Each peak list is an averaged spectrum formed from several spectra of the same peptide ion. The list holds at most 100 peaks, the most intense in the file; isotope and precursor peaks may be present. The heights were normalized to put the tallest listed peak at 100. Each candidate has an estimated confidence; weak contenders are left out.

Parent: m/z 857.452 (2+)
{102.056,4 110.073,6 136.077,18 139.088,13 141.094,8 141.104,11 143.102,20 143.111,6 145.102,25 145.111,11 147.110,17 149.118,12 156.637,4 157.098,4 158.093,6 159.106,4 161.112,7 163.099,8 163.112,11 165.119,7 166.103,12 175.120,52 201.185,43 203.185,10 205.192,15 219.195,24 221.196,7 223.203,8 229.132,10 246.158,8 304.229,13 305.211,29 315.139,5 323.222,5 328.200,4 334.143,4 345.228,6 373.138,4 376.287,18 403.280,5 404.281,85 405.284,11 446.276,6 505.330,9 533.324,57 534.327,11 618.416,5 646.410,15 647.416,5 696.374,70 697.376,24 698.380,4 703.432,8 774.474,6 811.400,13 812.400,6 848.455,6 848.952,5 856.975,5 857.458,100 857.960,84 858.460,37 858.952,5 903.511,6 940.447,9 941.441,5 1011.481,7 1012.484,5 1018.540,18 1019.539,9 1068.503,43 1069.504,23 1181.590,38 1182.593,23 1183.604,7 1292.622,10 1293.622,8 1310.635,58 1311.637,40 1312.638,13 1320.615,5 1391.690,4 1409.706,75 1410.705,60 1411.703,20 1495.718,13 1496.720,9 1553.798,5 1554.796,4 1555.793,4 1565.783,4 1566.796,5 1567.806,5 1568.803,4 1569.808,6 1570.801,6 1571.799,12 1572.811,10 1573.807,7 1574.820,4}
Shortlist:
- [+304.2054]-VELGAEDYSTVAR 0.99
Modified residues: an iTRAQ 8-plex tag on the N-terminus
Monoisotopic mass: 1712.8888 Da
Matched intensity: 64%
Bond coverage: 12 of 12
Organism: Escherichia coli
Identified fragments:
* 857.458 = parent++
* 404.281 = b(1)
* 857.960 = parent++ M+1
* 696.374 = y(6)
* 1310.635 = y(12)
* 533.324 = b(2)
* 175.120 = y(1)
* 1068.503 = y(10)
* 1311.637 = y(12) M+1
* 1181.590 = b(8)
* 858.460 = parent++ M+2
* 305.211 = whole tag
* 697.376 = y(6) M+1
* 1182.593 = b(8) M+1
* 1069.504 = y(10) M+1
* 136.077 = immonium Y
* 376.287 = a(1)
* 1018.540 = b(7)
* 646.410 = b(3)
* 1312.638 = y(12) M+2
* 811.400 = y(7)
* 405.284 = b(1) M+1
* 534.327 = b(2) M+1
* 1292.622 = y(12)-H2O
* 229.132 = y(2)-NH3
* 505.330 = a(2)
* 940.447 = y(8)
* 1019.539 = b(7) M+1
* 246.158 = y(2)
* 1293.622 = y(12)-H2O M+1
* 703.432 = b(4)
* 1011.481 = y(9)
* 1183.604 = b(8) M+2
* 158.093 = y(1)-NH3
* 774.474 = b(5)
* 812.400 = y(7) M+1
* 446.276 = y(4)
* 848.455 = parent-H2O++
* 903.511 = b(6)
* 345.228 = y(3)
* 618.416 = a(3)
* 1012.484 = y(9) M+1
* 647.416 = b(3) M+1
* 848.952 = parent-H2O++ M+1
* 941.441 = y(8) M+1
* 858.952 = parent++ M+3
* 102.056 = immonium E
* 373.138 = internal GAED
* 698.380 = y(6) M+2
* 328.200 = y(3)-NH3

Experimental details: Source species: Escherichia coli. The method of fragmentation was HCD.